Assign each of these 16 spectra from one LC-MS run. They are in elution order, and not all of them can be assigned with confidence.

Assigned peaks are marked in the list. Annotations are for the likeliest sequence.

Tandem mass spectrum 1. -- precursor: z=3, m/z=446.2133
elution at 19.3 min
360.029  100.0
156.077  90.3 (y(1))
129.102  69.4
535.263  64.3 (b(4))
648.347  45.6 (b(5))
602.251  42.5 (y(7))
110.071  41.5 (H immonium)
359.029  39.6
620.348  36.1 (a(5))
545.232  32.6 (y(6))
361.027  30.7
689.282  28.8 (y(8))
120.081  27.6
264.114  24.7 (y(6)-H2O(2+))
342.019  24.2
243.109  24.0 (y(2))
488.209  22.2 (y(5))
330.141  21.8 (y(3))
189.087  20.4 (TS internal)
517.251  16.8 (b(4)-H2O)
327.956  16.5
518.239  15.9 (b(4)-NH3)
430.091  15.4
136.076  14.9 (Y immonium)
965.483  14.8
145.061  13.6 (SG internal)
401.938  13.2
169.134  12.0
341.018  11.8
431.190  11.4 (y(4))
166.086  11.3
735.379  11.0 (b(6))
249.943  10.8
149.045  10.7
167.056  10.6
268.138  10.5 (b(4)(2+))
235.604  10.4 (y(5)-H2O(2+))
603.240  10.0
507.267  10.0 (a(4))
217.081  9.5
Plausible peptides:
#1 QRYSLSGGGTSSH (high)
Chemical formula: C54H85N19O21
Bond coverage: 9 of 12
Protein's organism: Homo sapiens
Measured neutral mass: 1335.618 Da

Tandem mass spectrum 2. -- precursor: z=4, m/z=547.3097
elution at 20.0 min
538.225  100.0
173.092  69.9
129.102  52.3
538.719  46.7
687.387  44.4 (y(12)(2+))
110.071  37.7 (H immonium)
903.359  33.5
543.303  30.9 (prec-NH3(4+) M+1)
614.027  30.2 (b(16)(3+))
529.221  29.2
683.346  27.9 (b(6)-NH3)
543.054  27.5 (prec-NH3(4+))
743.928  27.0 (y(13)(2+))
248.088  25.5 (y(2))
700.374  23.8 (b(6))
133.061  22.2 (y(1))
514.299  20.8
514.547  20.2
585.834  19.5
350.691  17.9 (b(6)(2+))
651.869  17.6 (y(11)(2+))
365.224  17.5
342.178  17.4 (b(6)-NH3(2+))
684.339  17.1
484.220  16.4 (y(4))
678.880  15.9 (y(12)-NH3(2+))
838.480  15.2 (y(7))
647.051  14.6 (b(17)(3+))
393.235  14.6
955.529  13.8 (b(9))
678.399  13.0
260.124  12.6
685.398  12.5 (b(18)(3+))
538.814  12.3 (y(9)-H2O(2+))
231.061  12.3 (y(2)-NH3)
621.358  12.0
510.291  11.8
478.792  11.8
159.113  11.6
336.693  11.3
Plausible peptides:
#1 KRAQSELAAHQKKILHVDN (high)
Chemical formula: C94H160N32O28
Bond coverage: 9 of 18
Protein's organism: Homo sapiens
Measured neutral mass: 2185.210 Da

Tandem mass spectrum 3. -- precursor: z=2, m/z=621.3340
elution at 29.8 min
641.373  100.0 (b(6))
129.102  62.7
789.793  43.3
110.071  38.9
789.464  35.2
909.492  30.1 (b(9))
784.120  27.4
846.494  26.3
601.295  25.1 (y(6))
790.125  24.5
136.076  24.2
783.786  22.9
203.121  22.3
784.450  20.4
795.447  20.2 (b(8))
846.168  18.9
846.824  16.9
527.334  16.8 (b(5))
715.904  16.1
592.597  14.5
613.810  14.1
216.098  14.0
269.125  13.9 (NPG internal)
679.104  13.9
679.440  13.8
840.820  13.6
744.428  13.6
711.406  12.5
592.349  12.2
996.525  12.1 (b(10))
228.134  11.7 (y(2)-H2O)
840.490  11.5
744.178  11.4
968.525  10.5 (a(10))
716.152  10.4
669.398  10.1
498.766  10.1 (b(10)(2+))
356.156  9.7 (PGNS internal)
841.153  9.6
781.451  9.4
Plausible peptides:
#1 SRVLANPGNSQV (fairly high)
Chemical formula: C51H88N18O18
Bond coverage: 5 of 11
Protein's organism: Homo sapiens
Measured neutral mass: 1240.653 Da

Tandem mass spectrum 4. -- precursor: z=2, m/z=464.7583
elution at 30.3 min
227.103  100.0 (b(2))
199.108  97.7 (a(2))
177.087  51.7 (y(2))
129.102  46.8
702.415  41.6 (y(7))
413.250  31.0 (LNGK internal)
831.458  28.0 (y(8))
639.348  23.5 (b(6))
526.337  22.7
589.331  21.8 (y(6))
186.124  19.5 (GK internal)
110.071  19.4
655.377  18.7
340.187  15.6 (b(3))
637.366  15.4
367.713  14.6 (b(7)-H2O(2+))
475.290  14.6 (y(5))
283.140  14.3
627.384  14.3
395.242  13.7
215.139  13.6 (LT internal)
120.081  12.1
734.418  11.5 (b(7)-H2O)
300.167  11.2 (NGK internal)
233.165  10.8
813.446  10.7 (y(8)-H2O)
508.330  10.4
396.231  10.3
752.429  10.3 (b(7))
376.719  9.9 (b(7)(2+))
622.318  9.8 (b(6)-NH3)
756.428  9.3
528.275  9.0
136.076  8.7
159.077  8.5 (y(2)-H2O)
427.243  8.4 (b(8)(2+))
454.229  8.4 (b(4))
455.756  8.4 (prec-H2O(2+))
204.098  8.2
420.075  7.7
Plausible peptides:
#1 PELNGKLTG (high)
Chemical formula: C40H69N11O14
Bond coverage: 7 of 8
Measured neutral mass: 927.502 Da

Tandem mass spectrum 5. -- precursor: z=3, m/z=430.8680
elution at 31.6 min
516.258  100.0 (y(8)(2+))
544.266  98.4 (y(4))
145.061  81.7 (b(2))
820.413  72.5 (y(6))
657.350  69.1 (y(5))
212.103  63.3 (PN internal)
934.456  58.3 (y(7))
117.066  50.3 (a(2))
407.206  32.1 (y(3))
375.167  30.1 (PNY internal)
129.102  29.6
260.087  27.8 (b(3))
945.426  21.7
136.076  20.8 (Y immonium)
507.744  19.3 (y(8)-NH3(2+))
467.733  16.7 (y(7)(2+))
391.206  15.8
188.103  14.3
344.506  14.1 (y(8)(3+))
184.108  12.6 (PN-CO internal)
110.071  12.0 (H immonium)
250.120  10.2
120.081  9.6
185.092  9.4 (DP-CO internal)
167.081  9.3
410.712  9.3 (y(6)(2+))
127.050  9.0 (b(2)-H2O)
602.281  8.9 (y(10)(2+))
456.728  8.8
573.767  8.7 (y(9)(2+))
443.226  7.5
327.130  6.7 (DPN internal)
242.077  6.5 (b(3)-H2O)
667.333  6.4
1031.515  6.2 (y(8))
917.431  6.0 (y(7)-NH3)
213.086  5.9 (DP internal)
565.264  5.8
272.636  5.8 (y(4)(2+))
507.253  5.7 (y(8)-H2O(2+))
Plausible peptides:
#1 SGDPNYLHRMT (high)
Chemical formula: C54H83N17O18S
Bond coverage: 8 of 10
Protein's organism: Homo sapiens
Measured neutral mass: 1289.582 Da

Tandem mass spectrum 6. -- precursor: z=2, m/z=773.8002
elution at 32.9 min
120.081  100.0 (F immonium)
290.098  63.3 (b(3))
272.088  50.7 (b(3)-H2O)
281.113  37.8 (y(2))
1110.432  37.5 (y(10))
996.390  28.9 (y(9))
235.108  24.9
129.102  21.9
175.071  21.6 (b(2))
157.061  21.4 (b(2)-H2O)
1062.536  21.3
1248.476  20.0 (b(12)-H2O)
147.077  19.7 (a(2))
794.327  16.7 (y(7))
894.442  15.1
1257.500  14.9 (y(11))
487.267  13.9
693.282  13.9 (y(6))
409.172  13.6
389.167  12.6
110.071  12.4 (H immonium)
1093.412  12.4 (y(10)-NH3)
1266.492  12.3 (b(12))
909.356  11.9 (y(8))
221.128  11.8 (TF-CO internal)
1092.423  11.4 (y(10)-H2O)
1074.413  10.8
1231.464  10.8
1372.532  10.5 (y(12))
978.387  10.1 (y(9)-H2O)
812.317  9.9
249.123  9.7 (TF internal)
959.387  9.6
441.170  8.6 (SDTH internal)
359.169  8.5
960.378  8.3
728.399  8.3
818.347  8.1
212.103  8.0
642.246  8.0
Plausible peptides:
#1 SSDFNSDTHSSTFD (high)
Chemical formula: C63H87N17O29
Bond coverage: 8 of 13
Protein's organism: Homo sapiens
Measured neutral mass: 1545.586 Da

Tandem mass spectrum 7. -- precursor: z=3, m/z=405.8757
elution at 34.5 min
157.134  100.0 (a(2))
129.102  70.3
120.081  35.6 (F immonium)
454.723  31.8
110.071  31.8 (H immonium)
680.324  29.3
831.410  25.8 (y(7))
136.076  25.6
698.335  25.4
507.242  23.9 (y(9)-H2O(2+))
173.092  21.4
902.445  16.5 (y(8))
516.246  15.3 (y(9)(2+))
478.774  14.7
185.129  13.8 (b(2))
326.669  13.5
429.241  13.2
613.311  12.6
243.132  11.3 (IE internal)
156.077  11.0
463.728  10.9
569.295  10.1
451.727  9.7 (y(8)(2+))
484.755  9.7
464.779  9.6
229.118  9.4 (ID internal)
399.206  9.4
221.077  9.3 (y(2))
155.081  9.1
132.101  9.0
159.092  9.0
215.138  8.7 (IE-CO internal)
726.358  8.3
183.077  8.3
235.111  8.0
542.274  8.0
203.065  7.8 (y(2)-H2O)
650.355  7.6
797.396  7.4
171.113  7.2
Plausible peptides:
#1 AIEAGFRHIDS (fairly high)
Chemical formula: C53H82N16O17
Bond coverage: 4 of 10
Measured neutral mass: 1214.605 Da

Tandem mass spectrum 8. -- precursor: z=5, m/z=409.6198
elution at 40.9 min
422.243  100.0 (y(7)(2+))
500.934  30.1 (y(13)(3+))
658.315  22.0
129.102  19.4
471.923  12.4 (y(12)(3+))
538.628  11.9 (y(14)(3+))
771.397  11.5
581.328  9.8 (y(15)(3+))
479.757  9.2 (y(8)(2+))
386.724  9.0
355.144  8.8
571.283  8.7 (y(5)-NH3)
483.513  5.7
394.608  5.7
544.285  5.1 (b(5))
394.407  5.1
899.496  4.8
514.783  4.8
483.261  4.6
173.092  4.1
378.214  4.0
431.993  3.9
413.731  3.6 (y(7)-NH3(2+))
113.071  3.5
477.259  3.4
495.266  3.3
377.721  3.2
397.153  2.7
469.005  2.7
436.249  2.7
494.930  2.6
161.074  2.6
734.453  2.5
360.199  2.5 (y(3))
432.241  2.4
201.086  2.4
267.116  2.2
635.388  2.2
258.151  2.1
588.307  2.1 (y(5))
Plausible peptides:
#1 NGMKLSGREIDVRIDRNA (fairly high)
Chemical formula: C83H146N30O28S
Bond coverage: 8 of 17
Protein's organism: Homo sapiens
Measured neutral mass: 2043.063 Da

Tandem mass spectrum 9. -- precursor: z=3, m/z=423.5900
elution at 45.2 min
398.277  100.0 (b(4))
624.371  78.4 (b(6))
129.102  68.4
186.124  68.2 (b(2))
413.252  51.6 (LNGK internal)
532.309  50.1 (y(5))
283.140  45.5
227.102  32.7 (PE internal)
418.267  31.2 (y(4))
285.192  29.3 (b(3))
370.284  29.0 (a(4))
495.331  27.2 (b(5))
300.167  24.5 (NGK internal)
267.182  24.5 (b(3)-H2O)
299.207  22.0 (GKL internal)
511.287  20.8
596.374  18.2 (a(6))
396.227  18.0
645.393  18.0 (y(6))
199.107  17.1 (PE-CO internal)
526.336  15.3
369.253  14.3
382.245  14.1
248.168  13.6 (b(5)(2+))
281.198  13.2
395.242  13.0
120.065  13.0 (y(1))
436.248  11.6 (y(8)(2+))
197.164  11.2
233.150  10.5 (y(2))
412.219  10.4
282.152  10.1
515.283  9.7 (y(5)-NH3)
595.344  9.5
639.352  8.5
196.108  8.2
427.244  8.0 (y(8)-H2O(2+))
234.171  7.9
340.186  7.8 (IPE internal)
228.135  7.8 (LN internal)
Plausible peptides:
#1 GKVIPELNGKLT (low)
#2 GKVLPELNGKLT (low)
The sequence fits with Ile and with Leu.
Measured neutral mass: 1267.748 Da

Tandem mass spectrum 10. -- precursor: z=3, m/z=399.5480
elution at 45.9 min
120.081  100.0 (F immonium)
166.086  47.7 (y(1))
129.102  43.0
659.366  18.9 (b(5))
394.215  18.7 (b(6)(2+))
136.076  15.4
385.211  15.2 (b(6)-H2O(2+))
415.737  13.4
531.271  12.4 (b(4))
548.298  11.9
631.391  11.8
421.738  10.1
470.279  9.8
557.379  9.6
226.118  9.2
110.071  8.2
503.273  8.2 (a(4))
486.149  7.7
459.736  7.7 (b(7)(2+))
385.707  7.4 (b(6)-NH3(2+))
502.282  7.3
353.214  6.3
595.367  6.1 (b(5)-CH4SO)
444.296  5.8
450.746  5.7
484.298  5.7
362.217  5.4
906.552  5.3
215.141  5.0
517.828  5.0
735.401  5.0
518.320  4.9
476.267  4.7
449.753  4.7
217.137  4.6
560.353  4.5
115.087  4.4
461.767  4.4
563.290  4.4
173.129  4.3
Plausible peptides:
#1 NRM(ox)LKQMLF (high)
Chemical formula: C52H89N15O13S2
Bond coverage: 5 of 8
Protein's organism: Homo sapiens
Measured neutral mass: 1195.622 Da

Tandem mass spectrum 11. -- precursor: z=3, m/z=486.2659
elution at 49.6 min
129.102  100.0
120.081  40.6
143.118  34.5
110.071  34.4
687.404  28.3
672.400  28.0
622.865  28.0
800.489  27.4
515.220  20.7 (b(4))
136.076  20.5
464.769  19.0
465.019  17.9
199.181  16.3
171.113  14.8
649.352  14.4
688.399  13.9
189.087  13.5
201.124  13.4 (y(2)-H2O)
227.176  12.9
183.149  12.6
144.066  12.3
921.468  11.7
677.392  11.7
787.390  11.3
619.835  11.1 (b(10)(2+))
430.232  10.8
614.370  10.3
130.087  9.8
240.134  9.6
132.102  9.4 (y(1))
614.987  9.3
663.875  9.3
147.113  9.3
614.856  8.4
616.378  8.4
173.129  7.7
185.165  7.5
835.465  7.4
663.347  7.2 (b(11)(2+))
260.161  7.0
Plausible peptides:
#1 RNEDVQLRLNSI (fairly high)
Chemical formula: C60H105N21O21
Bond coverage: 3 of 11
Measured neutral mass: 1455.776 Da

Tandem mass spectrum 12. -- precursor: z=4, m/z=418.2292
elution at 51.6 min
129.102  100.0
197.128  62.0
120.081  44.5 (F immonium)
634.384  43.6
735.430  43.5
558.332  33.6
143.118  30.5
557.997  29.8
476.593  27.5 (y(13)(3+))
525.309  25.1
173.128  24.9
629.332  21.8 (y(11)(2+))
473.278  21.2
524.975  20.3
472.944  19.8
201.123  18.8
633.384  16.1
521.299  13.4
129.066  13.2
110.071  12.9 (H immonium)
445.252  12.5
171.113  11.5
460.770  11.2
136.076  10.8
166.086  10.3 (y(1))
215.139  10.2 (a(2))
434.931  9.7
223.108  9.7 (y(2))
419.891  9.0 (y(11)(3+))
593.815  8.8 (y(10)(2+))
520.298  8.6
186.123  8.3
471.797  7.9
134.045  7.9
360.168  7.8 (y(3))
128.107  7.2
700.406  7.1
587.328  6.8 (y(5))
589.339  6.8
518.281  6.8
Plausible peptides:
#1 EIGLAKDDQLKVHGF (high)
Chemical formula: C75H120N20O23
Bond coverage: 7 of 14
Protein's organism: Homo sapiens
Measured neutral mass: 1668.888 Da

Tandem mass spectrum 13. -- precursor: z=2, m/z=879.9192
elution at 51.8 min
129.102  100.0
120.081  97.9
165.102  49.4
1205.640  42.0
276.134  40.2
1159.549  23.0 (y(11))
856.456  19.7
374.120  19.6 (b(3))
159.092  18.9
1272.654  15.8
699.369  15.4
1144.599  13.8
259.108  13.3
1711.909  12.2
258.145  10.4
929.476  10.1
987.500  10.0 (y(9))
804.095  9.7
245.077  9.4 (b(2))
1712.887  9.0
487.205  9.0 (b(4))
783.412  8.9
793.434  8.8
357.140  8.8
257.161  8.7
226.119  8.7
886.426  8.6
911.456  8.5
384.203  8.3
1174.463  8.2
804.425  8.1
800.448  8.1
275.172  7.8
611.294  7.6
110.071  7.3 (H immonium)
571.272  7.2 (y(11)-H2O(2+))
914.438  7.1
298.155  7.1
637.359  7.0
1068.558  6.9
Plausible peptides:
#1 DEELLGDGHSYSPRAI (fairly high)
Chemical formula: C75H115N21O28
Bond coverage: 5 of 15
Protein's organism: Homo sapiens
Measured neutral mass: 1757.824 Da

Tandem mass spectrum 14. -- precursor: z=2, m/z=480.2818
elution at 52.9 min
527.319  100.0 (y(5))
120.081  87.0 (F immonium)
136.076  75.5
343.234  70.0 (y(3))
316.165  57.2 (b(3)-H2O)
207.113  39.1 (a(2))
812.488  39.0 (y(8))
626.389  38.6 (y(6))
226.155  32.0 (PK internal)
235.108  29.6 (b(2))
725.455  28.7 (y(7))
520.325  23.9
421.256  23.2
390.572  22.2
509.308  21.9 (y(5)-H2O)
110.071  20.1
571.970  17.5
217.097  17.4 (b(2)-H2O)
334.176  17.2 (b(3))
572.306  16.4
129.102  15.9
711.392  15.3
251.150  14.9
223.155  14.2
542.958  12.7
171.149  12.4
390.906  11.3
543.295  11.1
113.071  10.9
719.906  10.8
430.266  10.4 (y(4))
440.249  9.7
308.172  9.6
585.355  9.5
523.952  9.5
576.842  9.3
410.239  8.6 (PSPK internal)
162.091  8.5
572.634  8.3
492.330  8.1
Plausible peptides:
#1 FSVVPSPKV (high)
Chemical formula: C46H74N10O12
Bond coverage: 6 of 8
Measured neutral mass: 958.549 Da

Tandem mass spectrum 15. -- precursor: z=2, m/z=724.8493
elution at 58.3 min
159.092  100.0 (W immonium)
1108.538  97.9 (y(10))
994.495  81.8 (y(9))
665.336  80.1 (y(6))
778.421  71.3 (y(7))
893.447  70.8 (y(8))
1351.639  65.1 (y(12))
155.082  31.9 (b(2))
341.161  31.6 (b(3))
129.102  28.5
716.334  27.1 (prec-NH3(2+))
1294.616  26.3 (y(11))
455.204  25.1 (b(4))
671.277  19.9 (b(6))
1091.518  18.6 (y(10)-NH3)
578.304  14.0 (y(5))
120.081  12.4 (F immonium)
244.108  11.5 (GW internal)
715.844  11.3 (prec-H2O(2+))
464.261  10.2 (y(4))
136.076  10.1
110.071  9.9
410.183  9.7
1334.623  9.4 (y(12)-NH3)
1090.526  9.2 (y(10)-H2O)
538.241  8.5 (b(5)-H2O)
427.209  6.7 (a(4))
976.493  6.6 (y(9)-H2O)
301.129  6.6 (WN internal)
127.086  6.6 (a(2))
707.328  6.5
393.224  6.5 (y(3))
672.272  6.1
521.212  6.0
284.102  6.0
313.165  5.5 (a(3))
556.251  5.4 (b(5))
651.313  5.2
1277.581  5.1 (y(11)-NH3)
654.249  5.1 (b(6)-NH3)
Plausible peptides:
#1 PGWNTDISNARAF (high)
Chemical formula: C64H93N19O20
Bond coverage: 10 of 12
Protein's organism: Homo sapiens
Measured neutral mass: 1447.684 Da

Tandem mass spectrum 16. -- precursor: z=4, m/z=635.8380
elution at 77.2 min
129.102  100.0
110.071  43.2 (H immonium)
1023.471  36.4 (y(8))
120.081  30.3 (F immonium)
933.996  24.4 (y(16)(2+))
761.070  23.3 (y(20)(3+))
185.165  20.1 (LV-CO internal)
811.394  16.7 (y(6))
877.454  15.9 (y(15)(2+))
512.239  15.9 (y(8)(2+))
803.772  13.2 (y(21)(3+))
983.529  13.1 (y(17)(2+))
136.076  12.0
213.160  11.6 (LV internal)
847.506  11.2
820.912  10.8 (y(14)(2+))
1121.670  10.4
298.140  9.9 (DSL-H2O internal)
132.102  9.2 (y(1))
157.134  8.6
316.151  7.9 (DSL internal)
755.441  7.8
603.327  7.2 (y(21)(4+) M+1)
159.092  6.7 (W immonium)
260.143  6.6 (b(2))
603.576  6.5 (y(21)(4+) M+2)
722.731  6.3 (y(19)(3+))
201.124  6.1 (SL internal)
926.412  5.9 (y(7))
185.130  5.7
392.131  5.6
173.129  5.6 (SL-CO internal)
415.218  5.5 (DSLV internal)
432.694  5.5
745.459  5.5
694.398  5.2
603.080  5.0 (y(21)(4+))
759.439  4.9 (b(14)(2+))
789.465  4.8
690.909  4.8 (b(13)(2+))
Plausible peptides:
#1 MKDSLVLLGRVPAHPDSRCWFL (high)
Chemical formula: C115H182N32O29S2
Bond coverage: 12 of 21
Protein's organism: Homo sapiens
Measured neutral mass: 2539.323 Da

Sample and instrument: Species listed for the study: Escherichia coli and Homo sapiens. The spectra come from peptides that were not subjected to protease digestion. Mass spectrometer: Orbitrap Exploris 480. Fragmentation method: HCD.